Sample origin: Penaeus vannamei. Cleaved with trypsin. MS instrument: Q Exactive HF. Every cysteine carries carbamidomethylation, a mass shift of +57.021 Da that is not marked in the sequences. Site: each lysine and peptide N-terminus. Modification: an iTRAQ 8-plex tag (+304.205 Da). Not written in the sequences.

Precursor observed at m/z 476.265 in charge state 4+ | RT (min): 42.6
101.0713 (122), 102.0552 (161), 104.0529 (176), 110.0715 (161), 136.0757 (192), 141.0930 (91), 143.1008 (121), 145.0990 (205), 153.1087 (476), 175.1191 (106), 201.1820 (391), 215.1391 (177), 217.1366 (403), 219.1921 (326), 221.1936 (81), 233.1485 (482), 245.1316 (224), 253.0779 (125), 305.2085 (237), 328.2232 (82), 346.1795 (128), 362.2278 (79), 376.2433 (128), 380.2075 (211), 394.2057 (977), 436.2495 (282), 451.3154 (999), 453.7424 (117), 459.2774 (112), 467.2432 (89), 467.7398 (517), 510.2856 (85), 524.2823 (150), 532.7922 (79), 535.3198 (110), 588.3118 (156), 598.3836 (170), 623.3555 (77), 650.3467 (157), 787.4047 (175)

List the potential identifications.
MVN[+0.9840]HFIQEFK
How sure: very high, 99%

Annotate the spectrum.
451.3154 [y1]; 394.2057 [b4 2+]; 467.7398 [b5 2+]; 436.2495 [b1]; 104.0529 [imm. M]; 787.4047 [b4]; 598.3836 [y2]; 110.0715 [imm. H]; 102.0552 [imm. E]; 650.3467 [b3]; 588.3118 [b7 2+]; 524.2823 [b6 2+]; 101.0713 [imm. Q]; 535.3198 [b2]

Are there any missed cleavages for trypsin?
No, none.